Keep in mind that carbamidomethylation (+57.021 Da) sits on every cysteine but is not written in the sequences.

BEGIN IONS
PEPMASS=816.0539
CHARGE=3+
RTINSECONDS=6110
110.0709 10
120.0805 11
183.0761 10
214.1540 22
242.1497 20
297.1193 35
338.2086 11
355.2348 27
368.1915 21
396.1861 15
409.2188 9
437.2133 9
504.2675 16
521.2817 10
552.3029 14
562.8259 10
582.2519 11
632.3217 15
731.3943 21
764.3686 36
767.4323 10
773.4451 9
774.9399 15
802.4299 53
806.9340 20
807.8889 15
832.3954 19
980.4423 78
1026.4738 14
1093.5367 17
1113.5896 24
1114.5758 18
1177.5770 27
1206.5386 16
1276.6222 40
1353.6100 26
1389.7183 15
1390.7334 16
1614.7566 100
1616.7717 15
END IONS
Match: (-17.03)-QANVDAIHPGYGFLSENEQFAR [90%]
PTMs: cyclisation to pyroglutamate on the N-terminus; Calculated mass: 2445.1349 Da; Intensity explained: 48%; Bond coverage: 9 of 21; From protein: Pyruvate carboxylase (pycA, A0A0H3JRU9); Residues: 75-96; Observed mass: 2445.140 Da; Order not fixed by the main ion series: Q1-A2, D5-A6, I7-H8, P9-F13, S15-E16, N17-E18, Q19-R22
Fragment assignments:
110.0709,immonium H
120.0805,immonium F
183.0761,b2
297.1193,b3
368.1915,a4
396.1861,b4
437.2133,DAIH internal
521.2817,y4
582.2519,b6
764.3686,y6
807.8889,y14^2
832.3954,b8
980.4423,y8
1093.5367,y9
1353.6100,b13
1614.7566,y14
Looks chimeric with: QLLVDM(+15.99)IAVQDLEK (2+), giving b2 242.1497, b3 355.2348, y4 504.2675, y5 632.3217, y6 731.3943, y7 802.4299, y10 1177.5770

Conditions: Species: Staphylococcus aureus. Digestion was done with trypsin. Instrument | Orbitrap Fusion Lumos.